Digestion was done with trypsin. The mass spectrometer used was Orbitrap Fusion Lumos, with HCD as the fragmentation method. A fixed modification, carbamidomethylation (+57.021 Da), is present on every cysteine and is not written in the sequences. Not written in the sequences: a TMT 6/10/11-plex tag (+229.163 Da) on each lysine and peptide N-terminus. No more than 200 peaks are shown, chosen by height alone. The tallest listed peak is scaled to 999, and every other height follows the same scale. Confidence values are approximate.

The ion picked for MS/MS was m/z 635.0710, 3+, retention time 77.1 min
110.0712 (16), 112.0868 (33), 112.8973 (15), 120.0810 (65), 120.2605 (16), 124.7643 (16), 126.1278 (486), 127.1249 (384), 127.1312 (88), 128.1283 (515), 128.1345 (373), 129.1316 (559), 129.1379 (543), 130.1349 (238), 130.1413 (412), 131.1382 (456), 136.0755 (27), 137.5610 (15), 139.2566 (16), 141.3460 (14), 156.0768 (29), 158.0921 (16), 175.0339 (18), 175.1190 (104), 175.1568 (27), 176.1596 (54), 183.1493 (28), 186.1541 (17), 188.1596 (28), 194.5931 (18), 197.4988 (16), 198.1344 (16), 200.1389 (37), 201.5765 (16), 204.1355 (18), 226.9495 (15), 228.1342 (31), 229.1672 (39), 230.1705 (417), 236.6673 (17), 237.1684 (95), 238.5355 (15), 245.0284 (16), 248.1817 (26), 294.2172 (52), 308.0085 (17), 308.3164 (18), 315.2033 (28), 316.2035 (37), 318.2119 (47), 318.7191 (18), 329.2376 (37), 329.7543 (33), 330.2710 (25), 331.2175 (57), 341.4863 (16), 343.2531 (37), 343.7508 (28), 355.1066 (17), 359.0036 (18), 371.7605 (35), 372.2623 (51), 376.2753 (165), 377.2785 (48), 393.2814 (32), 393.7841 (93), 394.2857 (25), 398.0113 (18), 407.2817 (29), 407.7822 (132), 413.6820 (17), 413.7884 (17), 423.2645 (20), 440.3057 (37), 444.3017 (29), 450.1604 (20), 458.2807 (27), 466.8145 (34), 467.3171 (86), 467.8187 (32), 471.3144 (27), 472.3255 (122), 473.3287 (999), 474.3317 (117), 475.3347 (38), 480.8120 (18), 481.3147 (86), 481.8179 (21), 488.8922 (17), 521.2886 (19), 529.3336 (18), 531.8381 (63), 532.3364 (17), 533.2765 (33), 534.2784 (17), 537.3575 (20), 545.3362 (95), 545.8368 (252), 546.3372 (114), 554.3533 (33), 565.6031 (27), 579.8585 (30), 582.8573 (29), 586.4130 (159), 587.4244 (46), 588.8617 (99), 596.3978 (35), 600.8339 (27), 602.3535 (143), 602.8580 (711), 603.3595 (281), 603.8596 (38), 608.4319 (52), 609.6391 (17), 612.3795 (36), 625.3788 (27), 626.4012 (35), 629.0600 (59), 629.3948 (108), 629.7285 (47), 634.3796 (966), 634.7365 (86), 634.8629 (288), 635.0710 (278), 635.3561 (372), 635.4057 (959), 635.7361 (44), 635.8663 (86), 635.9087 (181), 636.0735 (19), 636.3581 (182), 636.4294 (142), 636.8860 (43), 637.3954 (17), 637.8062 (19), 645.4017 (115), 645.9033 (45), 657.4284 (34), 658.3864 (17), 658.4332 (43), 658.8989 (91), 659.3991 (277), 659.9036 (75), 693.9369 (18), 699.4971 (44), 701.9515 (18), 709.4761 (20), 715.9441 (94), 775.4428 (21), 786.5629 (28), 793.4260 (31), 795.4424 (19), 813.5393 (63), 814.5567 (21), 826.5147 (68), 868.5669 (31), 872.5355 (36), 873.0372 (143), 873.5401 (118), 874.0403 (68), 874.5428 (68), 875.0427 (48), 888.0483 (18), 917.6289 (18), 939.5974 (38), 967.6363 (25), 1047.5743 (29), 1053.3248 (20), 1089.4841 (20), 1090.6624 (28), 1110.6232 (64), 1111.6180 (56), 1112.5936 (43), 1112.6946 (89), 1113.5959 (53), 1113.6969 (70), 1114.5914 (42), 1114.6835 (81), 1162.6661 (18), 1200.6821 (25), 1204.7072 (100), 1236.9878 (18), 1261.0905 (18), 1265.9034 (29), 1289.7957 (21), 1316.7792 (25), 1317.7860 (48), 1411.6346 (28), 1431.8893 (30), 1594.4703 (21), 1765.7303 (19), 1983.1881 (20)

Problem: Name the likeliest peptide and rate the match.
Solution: KVGAFENLLPK
Confidence: very high, 99%

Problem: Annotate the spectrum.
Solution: 376.2753 = y1 +K, 473.3287 = y2 +P, 237.1684 = y2^2, 586.4130 = y3 +L, 699.4971 = y4 +L, 813.5393 = y5 +N, 545.3362 = y7^2 +FE, 1316.7792 = y10 +VGA, 658.8989 = y10^2, 587.4244 = b1 +K, 294.2172 = b1^2, 372.2623 = b3^2 +VG, 814.5567 = b4 +A, 407.7822 = b4^2, 481.3147 = b5^2 +F, 1090.6624 = b6 +E, 545.8368 = b6^2, 1204.7072 = b7 +N, 602.8580 = b7^2, 1317.7860 = b8 +L, 659.3991 = b8^2, 715.9441 = b9^2 +L, 1200.6821 = y9-NH3, 786.5629 = a4, 1289.7957 = a8, 629.0600 = prec-H2O^3, 629.3948 = prec-NH3^3, 635.0710 = prec^3, 200.1389 = int NL-CO, 228.1342 = int NL, 120.0810 = Imm-F, 230.1705 = tag ion, 126.1278 = reporter ion, 127.1249 = reporter ion, 127.1312 = reporter ion, 128.1283 = reporter ion, 128.1345 = reporter ion, 129.1316 = reporter ion, 129.1379 = reporter ion, 130.1349 = reporter ion, 130.1413 = reporter ion, 131.1382 = reporter ion, 377.2785 = y1 M+1, 474.3317 = y2 M+1, 475.3347 = y2 M+2, 481.8179 = b5^2 M+1, 546.3372 = b6^2 M+1, 603.3595 = b7^2 M+1, 603.8596 = b7^2 M+2, 629.7285 = prec-NH3^3 M+1, 659.9036 = b8^2 M+1
Probably mixed in: TITLPLVQR, 2+, precursor 635.41. Ions: 175.1190 = y1, 444.3017 = b2, 612.3795 = y5, 658.4332 = b4, 826.5147 = y7, 868.5669 = b6, 939.5974 = y8, 967.6363 = b7